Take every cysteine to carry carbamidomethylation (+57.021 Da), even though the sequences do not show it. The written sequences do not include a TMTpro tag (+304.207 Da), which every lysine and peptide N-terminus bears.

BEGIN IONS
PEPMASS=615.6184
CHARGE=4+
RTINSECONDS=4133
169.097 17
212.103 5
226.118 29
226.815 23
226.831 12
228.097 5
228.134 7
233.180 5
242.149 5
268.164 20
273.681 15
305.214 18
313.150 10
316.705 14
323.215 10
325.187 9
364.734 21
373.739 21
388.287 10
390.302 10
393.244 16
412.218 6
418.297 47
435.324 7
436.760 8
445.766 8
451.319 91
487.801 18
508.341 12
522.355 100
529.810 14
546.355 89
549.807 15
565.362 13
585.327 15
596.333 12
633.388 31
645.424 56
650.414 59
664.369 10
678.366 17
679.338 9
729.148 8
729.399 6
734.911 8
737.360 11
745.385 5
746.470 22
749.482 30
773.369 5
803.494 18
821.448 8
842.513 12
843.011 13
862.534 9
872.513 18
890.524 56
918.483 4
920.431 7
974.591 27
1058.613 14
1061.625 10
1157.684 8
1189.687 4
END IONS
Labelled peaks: 451.32 [y_1+], 522.36 [y_2+], 650.41 [y_3+], 749.48 [y_4+], 974.59 [y_6+], 487.80 [y_6++], 1061.63 [y_7+], 1189.69 [y_8+], 418.30 [b_1+], 546.36 [b_2+], 645.42 [b_3+], 746.47 [b_4+], 803.49 [b_5+], 890.52 [b_6+], 1058.61 [b_8+], 1157.68 [b_9+], 633.39 [y_3-NH3+], 872.51 [b_6-H2O+], 390.30 [a_1+], 862.53 [a_6+], 169.10 [PA internal], 226.12 [PQ internal], 228.13 [QV internal], 242.15 [LQ internal], 268.16 [PAV internal], 313.15 [QSP internal], 325.19 [PQV internal], 412.22 [SPQV internal], 305.21 [tag ion]
Rank 1: IQVTGSPAVLQSPQVQAK
Certainty: 0.99
Other possibilities: nothing close
PTMs: only the fixed ones | Calculated mass: 2458.4405 Da | Precursor mass error: +1.6 ppm | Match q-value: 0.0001 | Observed mass: 2458.444 Da | Order not fixed by the main ion series: P7-A8, P13-Q14

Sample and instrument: The enzyme used for digestion was trypsin. Measured on Orbitrap Fusion Lumos.